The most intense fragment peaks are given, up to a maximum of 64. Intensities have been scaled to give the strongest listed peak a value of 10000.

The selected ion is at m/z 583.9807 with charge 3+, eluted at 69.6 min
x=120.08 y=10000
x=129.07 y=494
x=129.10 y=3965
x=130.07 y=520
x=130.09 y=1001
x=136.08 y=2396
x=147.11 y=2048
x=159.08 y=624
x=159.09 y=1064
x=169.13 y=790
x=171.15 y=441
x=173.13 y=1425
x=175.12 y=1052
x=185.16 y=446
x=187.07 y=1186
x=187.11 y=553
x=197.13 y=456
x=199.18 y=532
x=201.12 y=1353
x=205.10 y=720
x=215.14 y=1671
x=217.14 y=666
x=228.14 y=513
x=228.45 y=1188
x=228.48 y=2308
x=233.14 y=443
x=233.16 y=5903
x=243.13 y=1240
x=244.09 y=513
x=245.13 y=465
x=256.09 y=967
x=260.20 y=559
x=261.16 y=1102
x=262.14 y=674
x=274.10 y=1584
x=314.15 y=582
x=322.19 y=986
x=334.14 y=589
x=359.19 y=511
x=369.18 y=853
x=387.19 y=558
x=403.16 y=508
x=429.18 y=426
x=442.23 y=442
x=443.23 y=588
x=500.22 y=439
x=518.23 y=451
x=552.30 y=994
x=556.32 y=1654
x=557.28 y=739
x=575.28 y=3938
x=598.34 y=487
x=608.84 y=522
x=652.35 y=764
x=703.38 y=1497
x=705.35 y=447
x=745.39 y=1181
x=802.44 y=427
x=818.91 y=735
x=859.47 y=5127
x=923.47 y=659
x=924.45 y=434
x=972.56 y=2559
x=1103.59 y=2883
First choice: IFGESIMIGVKPCIDK (99%)
Precursor error: -0.1 ppm
Intensity explained: 67%
Backbone bonds with an ion: 10 of 15
Protein: Nucleoporin NUP35 (NUP35, Q8NFH5)
Position in protein: 231-246
Protein's organism: Homo sapiens
Order not fixed by the main ion series: I1-F2, G3-S5, P12-I14
What each peak is: 120.08 [imm. F], 129.10 [y1-H2O], 130.09 [y1-NH3], 147.11 [y1], 159.08 [internal-GE-CO], 173.13 [internal-SI-CO], 187.07 [internal-GE], 201.12 [internal-SI], 205.10 [internal-FG], 217.14 [internal-IM-CO], 233.16 [a2], 245.13 [internal-IM], 256.09 [internal-GES-H2O], 261.16 [b2], 262.14 [y2], 274.10 [internal-GES], 314.15 [internal-PCI], 334.14 [internal-FGE], 387.19 [internal-GESI], 429.18 [internal-PCID], 552.30 [y10^2+], 557.28 [y5-H2O], 575.28 [y5], 608.84 [y11^2+], 703.38 [y6], 745.39 [y14^2+], 802.44 [y7], 859.47 [y8], 972.56 [y9], 1103.59 [y10]

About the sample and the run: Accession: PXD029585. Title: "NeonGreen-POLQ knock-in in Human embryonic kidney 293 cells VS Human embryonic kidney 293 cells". Sample from Homo sapiens. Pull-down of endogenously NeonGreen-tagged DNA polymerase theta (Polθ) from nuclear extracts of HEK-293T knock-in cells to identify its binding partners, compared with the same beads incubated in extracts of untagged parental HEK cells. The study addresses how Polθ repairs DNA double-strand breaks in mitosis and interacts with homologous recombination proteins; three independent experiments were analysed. Experimental condition: strain: HEK-293T; material: nuclear extract; extract: mNeonGreen-Trap immunoprecipitation. The peptides result from digestion with trypsin. MS2 spectra: HCD, acquired on Orbitrap Exploris 480.